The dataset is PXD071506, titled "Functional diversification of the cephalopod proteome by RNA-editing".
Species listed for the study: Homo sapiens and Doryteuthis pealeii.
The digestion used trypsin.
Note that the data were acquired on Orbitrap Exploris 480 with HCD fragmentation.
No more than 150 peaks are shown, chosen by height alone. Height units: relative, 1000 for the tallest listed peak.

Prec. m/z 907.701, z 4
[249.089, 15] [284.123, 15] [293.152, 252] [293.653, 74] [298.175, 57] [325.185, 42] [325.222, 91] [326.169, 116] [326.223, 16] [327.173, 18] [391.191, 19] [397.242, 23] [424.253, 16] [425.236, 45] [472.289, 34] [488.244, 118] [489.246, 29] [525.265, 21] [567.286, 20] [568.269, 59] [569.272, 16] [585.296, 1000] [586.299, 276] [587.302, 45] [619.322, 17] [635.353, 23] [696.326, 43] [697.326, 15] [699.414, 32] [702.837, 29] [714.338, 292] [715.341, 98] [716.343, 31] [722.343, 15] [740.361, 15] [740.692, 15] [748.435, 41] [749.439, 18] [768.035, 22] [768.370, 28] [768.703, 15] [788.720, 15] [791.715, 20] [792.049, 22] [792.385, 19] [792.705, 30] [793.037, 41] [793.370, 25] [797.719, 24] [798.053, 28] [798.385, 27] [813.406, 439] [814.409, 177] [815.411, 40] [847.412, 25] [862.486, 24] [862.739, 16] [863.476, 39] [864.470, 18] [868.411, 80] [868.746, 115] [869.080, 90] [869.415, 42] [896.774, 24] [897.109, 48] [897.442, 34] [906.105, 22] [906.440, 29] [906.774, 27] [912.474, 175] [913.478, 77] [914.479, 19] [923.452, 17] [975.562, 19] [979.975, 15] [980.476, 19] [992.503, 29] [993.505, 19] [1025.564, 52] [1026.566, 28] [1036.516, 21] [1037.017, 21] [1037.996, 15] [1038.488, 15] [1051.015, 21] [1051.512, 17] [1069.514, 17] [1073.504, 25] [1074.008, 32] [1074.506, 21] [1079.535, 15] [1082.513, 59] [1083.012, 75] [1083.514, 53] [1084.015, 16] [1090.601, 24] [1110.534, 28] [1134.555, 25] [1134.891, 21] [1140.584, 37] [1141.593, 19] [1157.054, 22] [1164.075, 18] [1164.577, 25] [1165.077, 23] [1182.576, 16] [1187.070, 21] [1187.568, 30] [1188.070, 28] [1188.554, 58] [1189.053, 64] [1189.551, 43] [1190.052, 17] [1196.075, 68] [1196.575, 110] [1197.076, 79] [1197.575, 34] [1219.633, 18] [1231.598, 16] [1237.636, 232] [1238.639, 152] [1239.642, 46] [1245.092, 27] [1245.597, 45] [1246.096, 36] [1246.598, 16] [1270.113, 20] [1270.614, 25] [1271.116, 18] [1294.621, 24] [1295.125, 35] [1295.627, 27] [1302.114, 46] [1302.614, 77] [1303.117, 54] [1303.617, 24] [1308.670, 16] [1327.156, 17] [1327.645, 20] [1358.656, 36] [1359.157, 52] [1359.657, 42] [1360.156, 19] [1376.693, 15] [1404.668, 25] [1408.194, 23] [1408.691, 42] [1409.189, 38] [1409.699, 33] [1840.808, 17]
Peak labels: 391.191 [y3], 488.244 [y4], 585.296 [y5], 293.152 [y5 2+], 714.338 [y6], 813.406 [y7], 912.474 [y8], 1025.564 [y9], 1140.584 [y10], 1237.636 [y11], 619.322 [y11 2+], 1308.670 [y12], 325.185 [b3], 424.253 [b4], 699.414 [b6], 862.486 [b7], 975.562 [b8], 1219.633 [b10], 979.975 [b16 2+], 1036.516 [b17 2+], 740.361 [b18 3+], 1196.075 [b20 2+], 797.719 [b20 3+], 1302.114 [b22 2+], 868.411 [b22 3+], 1358.656 [b23 2+], 1408.194 [b24 2+], 567.286 [y5-H2O], 568.269 [y5-NH3], 696.326 [y6-H2O], 1196.575 [y21-NH3 2+], 1187.070 [b20-H2O 2+], 249.089 [int M[Oxidation]T], 284.123 [int APD], 325.222 [int PVK], 326.169 [int PDI], 425.236 [int PDIV], 472.289 [int PVKF], 635.353 [int PVKFY], 748.435 [int PVKFYI], 293.653 [y5 2+ isotope], 326.223 [int PVK isotope], 327.173 [int PDI isotope], 489.246 [y4 isotope], 569.272 [y5-NH3 isotope], 586.299 [y5 isotope], 587.302 [y5 2nd isotope], 697.326 [y6-H2O isotope], 715.341 [y6 isotope], 716.343 [y6 2nd isotope], 740.692 [b18 3+ isotope], 749.439 [int PVKFYI isotope], 798.053 [b20 3+ isotope], 798.385 [b20 3+ 2nd isotope], 814.409 [y7 isotope], 815.411 [y7 2nd isotope], 868.746 [b22 3+ isotope], 869.080 [b22 3+ 2nd isotope], 869.415 [b22 3+ 3rd isotope], 913.478 [y8 isotope], 914.479 [y8 2nd isotope], 980.476 [b16 2+ isotope], 1026.566 [y9 isotope], 1037.017 [b17 2+ isotope], 1141.593 [y10 isotope], 1187.568 [b20-H2O 2+ isotope], 1188.070 [b20-H2O 2+ 2nd isotope], 1197.076 [y21-NH3 2+ isotope], 1197.575 [y21-NH3 2+ 2nd isotope], 1238.639 [y11 isotope], 1239.642 [y11 2nd isotope], 1302.614 [b22 2+ isotope], 1303.117 [b22 2+ 2nd isotope], 1303.617 [b22 2+ 3rd isotope], 1359.157 [b23 2+ isotope], 1359.657 [b23 2+ 2nd isotope], 1360.156 [b23 2+ 3rd isotope], 1408.691 [b24 2+ isotope], 1409.189 [b24 2+ 2nd isotope], 1409.699 [b24 2+ 3rd isotope]
Rank 1: NLPVKFYIDESEEKEHLM[Oxidation]TAPDIVVEPPSER (0.99)
Formula: C161H251N39O54S | Monoisotopic mass: 3626.7814 Da | Bonds covered: 19 of 30 | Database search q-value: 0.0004 | Protein match: Anion exchange protein (Q8I8G6) | Residues: 1163-1193